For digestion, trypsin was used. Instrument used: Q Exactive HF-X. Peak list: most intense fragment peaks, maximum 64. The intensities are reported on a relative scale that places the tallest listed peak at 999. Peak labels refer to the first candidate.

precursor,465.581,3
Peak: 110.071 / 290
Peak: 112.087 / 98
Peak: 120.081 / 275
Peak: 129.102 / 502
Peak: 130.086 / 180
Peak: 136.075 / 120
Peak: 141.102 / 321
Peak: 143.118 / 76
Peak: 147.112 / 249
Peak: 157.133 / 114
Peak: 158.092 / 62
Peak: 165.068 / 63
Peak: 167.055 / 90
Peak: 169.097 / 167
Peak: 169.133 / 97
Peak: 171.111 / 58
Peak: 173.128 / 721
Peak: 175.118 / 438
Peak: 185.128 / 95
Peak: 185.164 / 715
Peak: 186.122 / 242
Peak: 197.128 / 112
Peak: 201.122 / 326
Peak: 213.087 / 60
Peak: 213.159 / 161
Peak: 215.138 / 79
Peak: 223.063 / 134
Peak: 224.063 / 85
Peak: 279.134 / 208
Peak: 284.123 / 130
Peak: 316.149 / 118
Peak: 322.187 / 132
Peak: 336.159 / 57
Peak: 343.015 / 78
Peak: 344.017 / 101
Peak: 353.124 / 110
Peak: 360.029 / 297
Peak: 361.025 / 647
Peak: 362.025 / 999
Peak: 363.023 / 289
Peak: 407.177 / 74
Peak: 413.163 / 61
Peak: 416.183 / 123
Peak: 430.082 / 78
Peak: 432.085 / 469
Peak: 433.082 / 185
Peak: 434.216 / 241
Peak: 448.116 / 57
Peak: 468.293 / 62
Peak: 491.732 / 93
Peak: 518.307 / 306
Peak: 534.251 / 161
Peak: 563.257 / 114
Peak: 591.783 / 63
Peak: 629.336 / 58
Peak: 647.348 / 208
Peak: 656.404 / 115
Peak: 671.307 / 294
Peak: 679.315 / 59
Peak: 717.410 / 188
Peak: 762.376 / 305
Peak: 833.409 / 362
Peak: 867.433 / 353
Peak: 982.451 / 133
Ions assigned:
y1 147.112
y5 534.251
y6 671.307
y6++ 336.159
y8 867.433
y8++ 434.216
y9 982.451
y9++ 491.732
y11++ 591.783
b2 213.159
y1-H2O 129.102
y1-NH3 130.086
y2-NH3 201.122
a2 185.164
SID internal 316.149
PVHND internal 563.257
immonium H 110.071
Match: VISIDPVHNDSAK - 99%
PTMs: none
Chemical formula: C60H99N17O21
Calculated monoisotopic mass: 1393.7201 Da
Precursor neutral mass: 1393.721 Da
Residues whose order the peaks leave open: V1-I2, S3-I4, P6-V7, N9-A12